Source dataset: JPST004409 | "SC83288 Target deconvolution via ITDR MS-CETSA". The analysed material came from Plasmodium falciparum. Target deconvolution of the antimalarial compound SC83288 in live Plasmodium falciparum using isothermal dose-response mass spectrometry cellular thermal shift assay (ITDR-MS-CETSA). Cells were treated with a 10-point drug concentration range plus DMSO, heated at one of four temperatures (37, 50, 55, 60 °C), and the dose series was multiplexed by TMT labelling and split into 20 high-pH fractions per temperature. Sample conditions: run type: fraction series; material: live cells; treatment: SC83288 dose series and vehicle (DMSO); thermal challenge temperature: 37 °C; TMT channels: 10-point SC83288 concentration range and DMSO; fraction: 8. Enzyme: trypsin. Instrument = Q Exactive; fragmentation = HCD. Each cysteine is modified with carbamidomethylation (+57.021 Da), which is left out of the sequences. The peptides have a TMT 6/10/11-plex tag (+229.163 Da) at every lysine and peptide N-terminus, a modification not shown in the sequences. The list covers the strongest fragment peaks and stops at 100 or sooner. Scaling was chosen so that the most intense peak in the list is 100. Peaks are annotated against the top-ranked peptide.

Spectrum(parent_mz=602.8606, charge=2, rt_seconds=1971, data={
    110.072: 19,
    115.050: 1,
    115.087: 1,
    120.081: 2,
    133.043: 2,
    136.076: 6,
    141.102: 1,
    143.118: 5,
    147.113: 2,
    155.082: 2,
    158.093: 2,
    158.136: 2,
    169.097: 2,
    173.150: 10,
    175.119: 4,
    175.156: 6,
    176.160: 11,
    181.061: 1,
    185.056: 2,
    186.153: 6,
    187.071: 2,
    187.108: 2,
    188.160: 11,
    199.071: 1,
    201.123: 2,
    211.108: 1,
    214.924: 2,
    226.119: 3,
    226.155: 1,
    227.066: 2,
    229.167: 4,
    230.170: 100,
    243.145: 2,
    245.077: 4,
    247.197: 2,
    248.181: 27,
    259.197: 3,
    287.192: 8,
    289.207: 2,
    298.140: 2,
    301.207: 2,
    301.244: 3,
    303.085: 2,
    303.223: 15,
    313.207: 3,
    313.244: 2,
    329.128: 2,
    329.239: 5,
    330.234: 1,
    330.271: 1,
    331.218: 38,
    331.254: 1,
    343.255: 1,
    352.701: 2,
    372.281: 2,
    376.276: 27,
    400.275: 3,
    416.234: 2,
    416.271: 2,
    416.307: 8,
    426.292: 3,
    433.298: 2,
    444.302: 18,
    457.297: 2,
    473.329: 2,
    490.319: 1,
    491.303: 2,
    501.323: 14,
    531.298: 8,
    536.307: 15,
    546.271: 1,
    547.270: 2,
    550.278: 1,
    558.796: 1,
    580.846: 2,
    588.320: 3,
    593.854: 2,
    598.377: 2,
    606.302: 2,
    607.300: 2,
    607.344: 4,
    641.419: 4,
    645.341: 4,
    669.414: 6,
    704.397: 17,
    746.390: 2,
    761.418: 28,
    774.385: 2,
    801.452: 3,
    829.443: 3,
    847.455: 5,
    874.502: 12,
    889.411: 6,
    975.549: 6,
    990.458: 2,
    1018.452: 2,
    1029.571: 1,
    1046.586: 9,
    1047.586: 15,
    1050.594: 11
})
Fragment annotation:
376.276 → y1 +K
536.307 → y2 +C
607.344 → y3 +A
704.397 → y4 +P
352.701 → y4++
761.418 → y5 +G
874.502 → y6 +L
331.218 → b1 +T
444.302 → b2 +L
501.323 → b3 +G
598.377 → b4 +P
669.414 → b5 +A
829.443 → b6 +C
426.292 → b2-H2O
303.223 → a1
416.307 → a2
473.329 → a3
641.419 → a5
801.452 → a6
593.854 → p-H2O++
226.119 → int. GPA
329.128 → int. PAC
133.043 → immonium C(cam)
230.170 → tag ion
Peptide call: TLGPACK 0.99
Formula: C47[13C]8H95N11[15N]2O14S; Calculated mass: 1203.7051 Da; Precursor error: +1.3 ppm; Cleavages seen: 6 of 6; Specificity: one end was not made by the enzyme; Order not fixed by the main ion series: none